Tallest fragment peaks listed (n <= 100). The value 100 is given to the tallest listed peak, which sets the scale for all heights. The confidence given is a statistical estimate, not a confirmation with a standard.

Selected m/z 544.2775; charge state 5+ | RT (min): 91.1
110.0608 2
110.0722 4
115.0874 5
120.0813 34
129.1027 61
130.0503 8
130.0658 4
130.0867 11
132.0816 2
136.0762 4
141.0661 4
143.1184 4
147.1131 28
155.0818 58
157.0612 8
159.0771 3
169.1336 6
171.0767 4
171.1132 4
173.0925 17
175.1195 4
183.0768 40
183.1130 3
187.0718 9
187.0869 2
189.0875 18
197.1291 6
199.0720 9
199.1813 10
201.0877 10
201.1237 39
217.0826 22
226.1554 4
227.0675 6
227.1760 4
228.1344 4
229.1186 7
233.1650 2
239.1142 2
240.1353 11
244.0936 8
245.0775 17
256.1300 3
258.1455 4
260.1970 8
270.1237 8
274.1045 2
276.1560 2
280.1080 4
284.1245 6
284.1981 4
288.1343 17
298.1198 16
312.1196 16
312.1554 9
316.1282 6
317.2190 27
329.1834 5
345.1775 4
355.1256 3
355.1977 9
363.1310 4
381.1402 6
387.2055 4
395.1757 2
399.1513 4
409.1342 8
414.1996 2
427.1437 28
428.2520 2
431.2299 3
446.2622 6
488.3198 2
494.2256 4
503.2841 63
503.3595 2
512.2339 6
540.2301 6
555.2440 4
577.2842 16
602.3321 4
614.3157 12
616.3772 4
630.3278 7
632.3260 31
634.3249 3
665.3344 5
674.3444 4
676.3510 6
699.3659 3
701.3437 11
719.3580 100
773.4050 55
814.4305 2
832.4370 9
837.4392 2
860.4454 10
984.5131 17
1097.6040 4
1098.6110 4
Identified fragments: y1+ +K (147.1131) | y2+ +L (260.1970) | y3+ +G (317.2190) | y4+ +E (446.2622) | y5+ +G (503.2841) | y6+ +E (632.3260) | y7+ +S (719.3580) | y8+ +I (832.4370) | b2+ +EA (201.0877) | y1-H2O+ (129.1027) | y1-NH3+ (130.0867) | y4-H2O+ (428.2520) | y6-H2O+ (614.3157) | y7-H2O+ (701.3437) | y8-H2O+ (814.4305) | y12-NH3++ (674.3444) | b2-H2O+ (183.0768) | b3-H2O+ (312.1196) | b4-H2O+ (427.1437) | b5-H2O+ (540.2301) | a2+ (173.0925) | internal GL-CO (143.1184) | internal EG-CO (159.0771) | internal GL (171.1132) | internal IS-H2O (183.1130) | internal EG (187.0718) | internal SE-CO (189.0875) | internal SE-H2O (199.0720) | internal IS (201.1237) | internal SE (217.0826) | internal KP (226.1554) | internal ED-H2O (227.0675) | internal DI (229.1186) | internal EK-H2O (240.1353) | internal GEG (244.0936) | internal ED (245.0775) | internal EK (258.1455) | internal SEG (274.1045) | internal SEK (345.1775) | internal EKP (355.1977) | internal PKQEF (630.3278) | immonium F (120.0813)
Proposed peptide: EAEDISEKPEKPKQEFISEGEGLK - 90%
Calculated mass: 2716.3443 Da | Precursor mass error: +2.5 ppm | Share of listed intensity explained: 64% | Bond coverage: 9 of 23 | Protein match: Zinc finger homeobox protein 4 (ZFHX4, Q86UP3) | Location: 1812-1835 | Measured neutral mass: 2716.351 Da

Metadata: Material from Homo sapiens was analysed. Method study testing whether an ultra-tolerant (±500 Da) Sequest database search can assign the many unmatched MS/MS spectra in shotgun proteomics as peptides carrying known or unknown modifications. A deep HEK293T cell proteome dataset, fractionated into 12 fractions each acquired twice, served as test data. Sample details: strain: HEK293T; material: cells; method: Q Exactive, data-dependent MS/MS. Protease: trypsin. Peptide fragmentation: HCD.